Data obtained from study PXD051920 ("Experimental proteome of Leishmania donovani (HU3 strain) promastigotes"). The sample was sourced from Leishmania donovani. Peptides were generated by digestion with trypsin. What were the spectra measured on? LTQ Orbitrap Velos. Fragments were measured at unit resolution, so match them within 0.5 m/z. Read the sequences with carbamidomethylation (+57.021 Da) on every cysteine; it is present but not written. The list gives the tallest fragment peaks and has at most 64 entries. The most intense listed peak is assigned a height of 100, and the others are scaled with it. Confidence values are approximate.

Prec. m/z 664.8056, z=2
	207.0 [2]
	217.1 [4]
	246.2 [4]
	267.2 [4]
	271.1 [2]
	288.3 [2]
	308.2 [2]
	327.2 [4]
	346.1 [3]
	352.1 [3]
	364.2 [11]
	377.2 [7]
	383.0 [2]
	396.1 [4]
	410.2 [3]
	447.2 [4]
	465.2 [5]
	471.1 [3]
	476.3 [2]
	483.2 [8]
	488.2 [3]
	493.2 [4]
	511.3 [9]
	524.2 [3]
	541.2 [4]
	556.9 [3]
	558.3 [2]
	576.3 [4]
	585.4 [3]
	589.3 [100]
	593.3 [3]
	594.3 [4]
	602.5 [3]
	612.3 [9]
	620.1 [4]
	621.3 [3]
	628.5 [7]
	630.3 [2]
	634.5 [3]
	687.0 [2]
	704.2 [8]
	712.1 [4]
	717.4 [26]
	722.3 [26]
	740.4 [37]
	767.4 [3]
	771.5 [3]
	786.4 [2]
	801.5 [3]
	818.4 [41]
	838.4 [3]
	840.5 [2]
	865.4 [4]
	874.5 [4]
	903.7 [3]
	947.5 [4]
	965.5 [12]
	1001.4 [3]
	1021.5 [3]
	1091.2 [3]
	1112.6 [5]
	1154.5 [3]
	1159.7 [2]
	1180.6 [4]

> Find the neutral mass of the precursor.
1327.597 Da, found by subtracting 1.00728 from the m/z and multiplying the difference by 2.

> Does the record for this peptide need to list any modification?
None to report.

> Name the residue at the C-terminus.
Residue: arginine (R).

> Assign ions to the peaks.
y2 +AR = 246.2; y3 +M = 377.2; y5 +PD = 589.3; y6 +Q = 717.4; y7 +T = 818.4; y8 +F = 965.5; y9 +F = 1112.6; b2 +TD = 217.1; b3 +F = 364.2; b4 +F = 511.3; b5 +T = 612.3; b6 +Q = 740.4; b10 = 1154.5; y8-H2O = 947.5; b3-H2O = 346.1; b4-H2O = 493.2; b5-H2O = 594.3; b6-H2O = 722.3

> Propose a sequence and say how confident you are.
  TDFFTQPDMAR - 99%